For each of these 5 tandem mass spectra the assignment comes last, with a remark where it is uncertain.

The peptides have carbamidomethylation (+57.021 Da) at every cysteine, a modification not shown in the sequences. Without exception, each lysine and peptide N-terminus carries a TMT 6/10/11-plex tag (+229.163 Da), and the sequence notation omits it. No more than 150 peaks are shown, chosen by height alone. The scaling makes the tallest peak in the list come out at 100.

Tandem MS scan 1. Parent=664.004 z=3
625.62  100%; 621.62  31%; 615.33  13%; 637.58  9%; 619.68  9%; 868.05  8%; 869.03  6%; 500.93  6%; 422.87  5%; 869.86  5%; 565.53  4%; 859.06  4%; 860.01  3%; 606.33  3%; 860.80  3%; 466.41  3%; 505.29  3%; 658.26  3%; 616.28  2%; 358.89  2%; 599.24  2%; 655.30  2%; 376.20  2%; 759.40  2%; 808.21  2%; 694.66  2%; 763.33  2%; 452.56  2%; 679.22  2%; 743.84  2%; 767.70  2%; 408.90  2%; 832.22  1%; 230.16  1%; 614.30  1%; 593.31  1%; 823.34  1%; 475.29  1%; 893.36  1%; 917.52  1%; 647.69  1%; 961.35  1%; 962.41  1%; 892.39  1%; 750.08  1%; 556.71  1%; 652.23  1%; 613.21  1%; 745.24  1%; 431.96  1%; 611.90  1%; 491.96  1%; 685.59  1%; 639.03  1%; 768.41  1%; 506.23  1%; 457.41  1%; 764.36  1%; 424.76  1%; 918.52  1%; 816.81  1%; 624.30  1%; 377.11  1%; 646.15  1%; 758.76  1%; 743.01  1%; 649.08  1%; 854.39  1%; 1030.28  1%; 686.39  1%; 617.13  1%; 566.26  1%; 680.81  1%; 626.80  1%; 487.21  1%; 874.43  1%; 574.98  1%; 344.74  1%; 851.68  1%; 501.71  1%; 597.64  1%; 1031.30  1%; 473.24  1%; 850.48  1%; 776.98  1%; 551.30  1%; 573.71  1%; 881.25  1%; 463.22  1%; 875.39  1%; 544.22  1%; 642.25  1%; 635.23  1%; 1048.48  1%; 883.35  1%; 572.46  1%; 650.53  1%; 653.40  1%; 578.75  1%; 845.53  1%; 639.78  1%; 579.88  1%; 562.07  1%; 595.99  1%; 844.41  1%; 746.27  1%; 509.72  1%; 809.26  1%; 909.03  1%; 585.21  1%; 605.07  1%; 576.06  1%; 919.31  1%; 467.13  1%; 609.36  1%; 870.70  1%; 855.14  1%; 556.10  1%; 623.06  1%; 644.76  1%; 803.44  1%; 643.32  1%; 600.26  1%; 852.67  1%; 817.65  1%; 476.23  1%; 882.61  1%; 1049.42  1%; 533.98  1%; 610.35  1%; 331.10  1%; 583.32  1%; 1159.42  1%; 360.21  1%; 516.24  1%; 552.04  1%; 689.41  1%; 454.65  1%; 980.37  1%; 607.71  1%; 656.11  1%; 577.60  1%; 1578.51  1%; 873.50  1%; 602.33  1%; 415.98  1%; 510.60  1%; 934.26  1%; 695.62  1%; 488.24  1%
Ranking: no peptide assigned

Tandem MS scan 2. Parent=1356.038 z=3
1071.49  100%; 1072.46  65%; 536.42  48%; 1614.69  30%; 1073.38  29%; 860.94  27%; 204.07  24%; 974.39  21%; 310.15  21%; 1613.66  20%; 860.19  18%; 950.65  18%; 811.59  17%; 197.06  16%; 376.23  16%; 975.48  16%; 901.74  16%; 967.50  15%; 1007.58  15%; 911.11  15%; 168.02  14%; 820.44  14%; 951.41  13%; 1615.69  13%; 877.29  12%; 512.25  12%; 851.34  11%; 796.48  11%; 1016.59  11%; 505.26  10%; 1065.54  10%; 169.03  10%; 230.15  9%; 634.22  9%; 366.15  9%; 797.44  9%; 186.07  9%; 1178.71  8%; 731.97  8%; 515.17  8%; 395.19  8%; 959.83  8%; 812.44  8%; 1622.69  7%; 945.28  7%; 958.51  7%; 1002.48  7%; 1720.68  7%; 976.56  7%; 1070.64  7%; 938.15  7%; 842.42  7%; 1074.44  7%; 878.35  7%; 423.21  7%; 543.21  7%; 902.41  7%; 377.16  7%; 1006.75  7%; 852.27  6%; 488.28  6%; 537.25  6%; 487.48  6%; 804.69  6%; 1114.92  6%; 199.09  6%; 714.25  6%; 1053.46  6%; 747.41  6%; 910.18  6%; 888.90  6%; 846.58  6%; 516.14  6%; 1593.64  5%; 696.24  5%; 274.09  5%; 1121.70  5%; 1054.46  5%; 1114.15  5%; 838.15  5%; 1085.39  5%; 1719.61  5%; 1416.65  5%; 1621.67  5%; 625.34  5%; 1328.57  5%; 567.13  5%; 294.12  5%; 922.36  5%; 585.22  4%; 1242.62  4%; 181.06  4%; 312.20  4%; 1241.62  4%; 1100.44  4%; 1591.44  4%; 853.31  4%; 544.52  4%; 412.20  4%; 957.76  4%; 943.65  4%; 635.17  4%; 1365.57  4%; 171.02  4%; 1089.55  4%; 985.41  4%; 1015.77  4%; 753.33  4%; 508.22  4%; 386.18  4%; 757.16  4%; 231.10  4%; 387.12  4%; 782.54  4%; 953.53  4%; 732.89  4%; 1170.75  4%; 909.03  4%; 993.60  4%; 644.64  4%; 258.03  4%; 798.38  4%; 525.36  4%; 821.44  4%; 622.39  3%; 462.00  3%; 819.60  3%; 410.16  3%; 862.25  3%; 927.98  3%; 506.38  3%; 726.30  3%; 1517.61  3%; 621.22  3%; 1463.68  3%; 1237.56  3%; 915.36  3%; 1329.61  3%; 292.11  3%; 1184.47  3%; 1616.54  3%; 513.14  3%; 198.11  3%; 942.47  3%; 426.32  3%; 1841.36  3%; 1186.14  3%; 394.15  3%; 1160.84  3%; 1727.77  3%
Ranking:
  RGS[Phospho]LQAYTFEEQPTLPVLLPTSSGLPPGWEEK (prob. 0.95)
  RGSLQAYT[Phospho]FEEQPTLPVLLPTSSGLPPGWEEK (prob. 0.05)
These differ only in where the modification sits.
Identified fragments, assuming the first: 376.23 -> y1 | 386.18 -> b1 | 505.26 -> y2 | 506.38 -> y2 isotope | 512.25 -> b3-H3PO4 | 513.14 -> b3-H3PO4 isotope | 536.42 -> y7++ | 625.34 -> b4-H3PO4 | 634.22 -> y3 | 635.17 -> y3 isotope | 747.41 -> b11-H3PO4++ | 753.33 -> b5-H3PO4 | 796.48 -> b11++ | 811.59 -> b12-H3PO4++ | 820.44 -> y4 | 821.44 -> y4 isotope | 851.34 -> b5 | 852.27 -> b5 isotope | 877.29 -> y5 | 878.35 -> y5 isotope | 922.36 -> b6 | 967.50 -> b15-H3PO4++ | 974.39 -> y6 | 975.48 -> y6 isotope | 1053.46 -> y7-H2O | 1065.54 -> b17-H3PO4++ | 1071.49 -> y7 | 1072.46 -> y7 isotope | 1085.39 -> b7 | 1121.70 -> b18-H3PO4++ | 1184.47 -> y8 | 1241.62 -> y9 | 1328.57 -> y10 | 1329.61 -> y10 isotope | 1613.66 -> y13 | 1614.69 -> b28-H2O++ | 1621.67 -> b12-H3PO4 | 1719.61 -> b12

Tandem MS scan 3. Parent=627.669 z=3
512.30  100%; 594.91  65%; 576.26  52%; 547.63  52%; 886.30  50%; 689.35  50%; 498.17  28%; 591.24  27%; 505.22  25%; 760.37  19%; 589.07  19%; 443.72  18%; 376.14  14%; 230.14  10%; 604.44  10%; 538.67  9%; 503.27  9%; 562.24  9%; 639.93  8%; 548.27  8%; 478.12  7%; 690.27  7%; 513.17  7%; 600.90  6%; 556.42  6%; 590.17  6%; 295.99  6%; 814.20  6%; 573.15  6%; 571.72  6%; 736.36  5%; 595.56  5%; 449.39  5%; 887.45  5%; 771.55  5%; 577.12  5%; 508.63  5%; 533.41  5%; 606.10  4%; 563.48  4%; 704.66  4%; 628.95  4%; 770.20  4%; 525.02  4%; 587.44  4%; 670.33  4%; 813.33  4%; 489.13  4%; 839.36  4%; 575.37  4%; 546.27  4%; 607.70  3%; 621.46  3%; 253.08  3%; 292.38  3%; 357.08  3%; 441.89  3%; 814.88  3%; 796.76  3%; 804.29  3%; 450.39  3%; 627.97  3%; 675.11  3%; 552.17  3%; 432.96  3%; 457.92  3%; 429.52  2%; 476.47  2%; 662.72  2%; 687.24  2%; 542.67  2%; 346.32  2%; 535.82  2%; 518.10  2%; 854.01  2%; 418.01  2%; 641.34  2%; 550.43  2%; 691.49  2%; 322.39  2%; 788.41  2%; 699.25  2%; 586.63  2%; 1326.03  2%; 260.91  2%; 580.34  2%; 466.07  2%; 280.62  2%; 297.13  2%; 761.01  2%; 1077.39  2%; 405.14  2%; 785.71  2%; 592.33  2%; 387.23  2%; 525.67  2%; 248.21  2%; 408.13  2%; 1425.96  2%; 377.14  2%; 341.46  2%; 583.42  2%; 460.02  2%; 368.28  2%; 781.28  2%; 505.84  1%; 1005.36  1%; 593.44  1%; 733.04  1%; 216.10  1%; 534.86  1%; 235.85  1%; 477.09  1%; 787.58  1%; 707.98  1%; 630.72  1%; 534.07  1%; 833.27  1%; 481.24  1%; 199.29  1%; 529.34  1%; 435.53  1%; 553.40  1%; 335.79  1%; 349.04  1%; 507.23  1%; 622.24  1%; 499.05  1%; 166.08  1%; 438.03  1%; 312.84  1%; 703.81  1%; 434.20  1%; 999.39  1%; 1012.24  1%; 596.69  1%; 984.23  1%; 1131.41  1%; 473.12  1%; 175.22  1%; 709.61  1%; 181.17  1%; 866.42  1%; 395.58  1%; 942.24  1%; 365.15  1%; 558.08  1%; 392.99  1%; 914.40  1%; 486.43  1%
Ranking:
  FTLPT[Phospho]DHALAEK (prob. 0.95)
Identified fragments: 253.08 -> y2++ | 376.14 -> y1 | 443.72 -> b6-H3PO4++ | 478.12 -> b2 | 498.17 -> y7-NH3++ or y7-H2O++ | 505.22 -> y2 | 512.30 -> b7-H3PO4++ | 547.63 -> b8-H3PO4++ | 576.26 -> y3 | 577.12 -> y3 isotope | 591.24 -> b3 | 592.33 -> b3 isotope | 594.91 -> precursor-H3PO4+++ | 604.44 -> b9-H3PO4++ | 639.93 -> b10-H3PO4++ | 670.33 -> b4-H2O | 689.35 -> y4 | 690.27 -> y4 isotope | 760.37 -> y5 | 886.30 -> b6-H3PO4 | 887.45 -> b6-H3PO4 isotope

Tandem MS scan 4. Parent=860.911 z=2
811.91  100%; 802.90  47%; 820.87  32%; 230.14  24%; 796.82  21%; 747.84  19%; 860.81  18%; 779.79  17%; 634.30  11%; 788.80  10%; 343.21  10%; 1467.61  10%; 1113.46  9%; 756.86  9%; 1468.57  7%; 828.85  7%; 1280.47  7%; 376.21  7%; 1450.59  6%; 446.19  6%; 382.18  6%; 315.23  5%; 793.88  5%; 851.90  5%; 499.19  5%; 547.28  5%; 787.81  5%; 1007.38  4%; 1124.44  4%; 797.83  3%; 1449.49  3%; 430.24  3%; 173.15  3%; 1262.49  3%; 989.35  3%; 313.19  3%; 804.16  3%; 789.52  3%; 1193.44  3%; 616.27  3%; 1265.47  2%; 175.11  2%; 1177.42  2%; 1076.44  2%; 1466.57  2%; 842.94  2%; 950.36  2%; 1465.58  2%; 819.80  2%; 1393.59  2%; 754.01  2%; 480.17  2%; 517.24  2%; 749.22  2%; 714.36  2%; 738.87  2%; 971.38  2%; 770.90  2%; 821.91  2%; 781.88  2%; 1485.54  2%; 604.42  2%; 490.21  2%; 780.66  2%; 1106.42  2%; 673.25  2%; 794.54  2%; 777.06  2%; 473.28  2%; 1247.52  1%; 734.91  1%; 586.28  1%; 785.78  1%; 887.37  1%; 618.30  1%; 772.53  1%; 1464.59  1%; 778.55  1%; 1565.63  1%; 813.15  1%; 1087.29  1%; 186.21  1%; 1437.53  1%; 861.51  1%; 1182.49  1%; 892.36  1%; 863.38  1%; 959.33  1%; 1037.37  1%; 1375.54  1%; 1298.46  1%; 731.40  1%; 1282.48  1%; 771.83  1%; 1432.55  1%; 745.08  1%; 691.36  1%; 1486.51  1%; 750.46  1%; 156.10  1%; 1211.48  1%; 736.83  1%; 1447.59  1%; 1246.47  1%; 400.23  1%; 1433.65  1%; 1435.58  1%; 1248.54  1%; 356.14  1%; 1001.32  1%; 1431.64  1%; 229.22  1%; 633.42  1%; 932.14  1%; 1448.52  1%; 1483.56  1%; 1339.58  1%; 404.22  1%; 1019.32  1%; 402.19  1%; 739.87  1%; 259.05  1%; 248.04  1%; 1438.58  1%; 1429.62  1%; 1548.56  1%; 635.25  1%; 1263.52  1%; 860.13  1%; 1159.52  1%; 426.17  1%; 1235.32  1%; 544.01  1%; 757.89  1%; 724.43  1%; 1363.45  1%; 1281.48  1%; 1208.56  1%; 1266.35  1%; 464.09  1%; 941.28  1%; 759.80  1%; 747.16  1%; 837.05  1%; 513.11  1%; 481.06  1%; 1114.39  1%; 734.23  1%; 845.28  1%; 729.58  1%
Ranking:
  LSSSSS[Phospho]NDSGNK (prob. 0.30)
  LSSSSSNDS[Phospho]GNK (prob. 0.25)
  LSSSS[Phospho]SNDSGNK (prob. 0.25)
  LSSS[Phospho]SSNDSGNK (prob. 0.10)
These differ only in where the modification sits.
Identified fragments, assuming the first: 315.23 -> a1 | 343.21 -> b1 | 376.21 -> y1 | 430.24 -> b2 | 499.19 -> b3-H2O | 517.24 -> b3 | 547.28 -> y3 | 616.27 -> y4-H2O | 634.30 -> y4 | 635.25 -> y4 isotope | 749.22 -> y5 | 811.91 -> precursor-H3PO4++ | 851.90 -> precursor-H2O++ | 989.35 -> b8-H3PO4 | 1076.44 -> b9-H3PO4 | 1193.44 -> y10-H3PO4 | 1280.47 -> y11-H3PO4 | 1281.48 -> y11-H3PO4 isotope

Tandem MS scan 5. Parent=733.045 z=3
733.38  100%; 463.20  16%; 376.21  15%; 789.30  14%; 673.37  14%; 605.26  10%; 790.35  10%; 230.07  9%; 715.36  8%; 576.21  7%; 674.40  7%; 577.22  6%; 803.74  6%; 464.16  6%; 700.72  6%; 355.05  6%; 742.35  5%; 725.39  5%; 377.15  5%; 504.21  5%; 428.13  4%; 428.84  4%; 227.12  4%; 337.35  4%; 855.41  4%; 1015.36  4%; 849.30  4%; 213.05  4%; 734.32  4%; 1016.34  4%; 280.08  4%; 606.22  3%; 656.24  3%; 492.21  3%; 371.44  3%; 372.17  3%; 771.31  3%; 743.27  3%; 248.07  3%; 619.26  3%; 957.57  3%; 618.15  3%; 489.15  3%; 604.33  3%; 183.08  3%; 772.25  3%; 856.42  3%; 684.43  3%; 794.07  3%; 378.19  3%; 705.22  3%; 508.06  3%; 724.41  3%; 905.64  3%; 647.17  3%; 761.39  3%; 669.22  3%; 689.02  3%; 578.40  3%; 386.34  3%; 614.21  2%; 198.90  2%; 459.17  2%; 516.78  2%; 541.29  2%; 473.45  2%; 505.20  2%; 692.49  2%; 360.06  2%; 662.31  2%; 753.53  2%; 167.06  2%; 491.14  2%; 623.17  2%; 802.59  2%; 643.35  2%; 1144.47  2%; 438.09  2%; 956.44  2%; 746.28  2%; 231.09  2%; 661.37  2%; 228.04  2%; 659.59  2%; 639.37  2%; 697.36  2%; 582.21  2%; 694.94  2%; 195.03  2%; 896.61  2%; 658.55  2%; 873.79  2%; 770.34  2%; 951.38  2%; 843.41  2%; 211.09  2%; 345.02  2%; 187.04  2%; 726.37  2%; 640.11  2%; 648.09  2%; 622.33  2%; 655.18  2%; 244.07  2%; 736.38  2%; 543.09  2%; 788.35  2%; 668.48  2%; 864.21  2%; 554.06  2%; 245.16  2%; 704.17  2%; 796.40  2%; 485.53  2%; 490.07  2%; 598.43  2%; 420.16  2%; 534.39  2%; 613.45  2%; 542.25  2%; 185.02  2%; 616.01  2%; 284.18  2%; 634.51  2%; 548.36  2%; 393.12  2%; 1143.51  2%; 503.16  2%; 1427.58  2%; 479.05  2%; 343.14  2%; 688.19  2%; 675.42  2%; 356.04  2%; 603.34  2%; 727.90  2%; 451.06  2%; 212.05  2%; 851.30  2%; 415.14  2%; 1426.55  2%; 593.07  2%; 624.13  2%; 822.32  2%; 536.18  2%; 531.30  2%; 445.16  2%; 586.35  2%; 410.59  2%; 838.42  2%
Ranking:
  DM[Oxidation]LPSPEQTLS[Phospho]PLSK (prob. 0.95)
Identified fragments: 345.02 -> b1 | 376.21 -> y1 | 377.15 -> y1 isotope | 463.20 -> y2 | 492.21 -> b2 | 576.21 -> y3 | 605.26 -> b3 | 606.22 -> b3 isotope | 673.37 -> y4 | 674.40 -> y4 isotope | 700.72 -> precursor-H3PO4+++ | 742.35 -> y5-H3PO4 | 771.31 -> b5-H2O | 789.30 -> b5 | 822.32 -> y5-H2O | 1015.36 -> b7 | 1143.51 -> b8

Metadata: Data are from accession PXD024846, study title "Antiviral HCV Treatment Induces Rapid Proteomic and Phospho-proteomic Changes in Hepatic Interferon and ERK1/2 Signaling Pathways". Sample origin: Homo sapiens. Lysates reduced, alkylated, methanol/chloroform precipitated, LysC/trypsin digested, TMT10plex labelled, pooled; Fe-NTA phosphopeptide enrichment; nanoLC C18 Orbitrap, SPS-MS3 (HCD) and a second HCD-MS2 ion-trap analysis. Analysis was carried out on Orbitrap Fusion. MS2 resolution: low (0.5 m/z tolerance).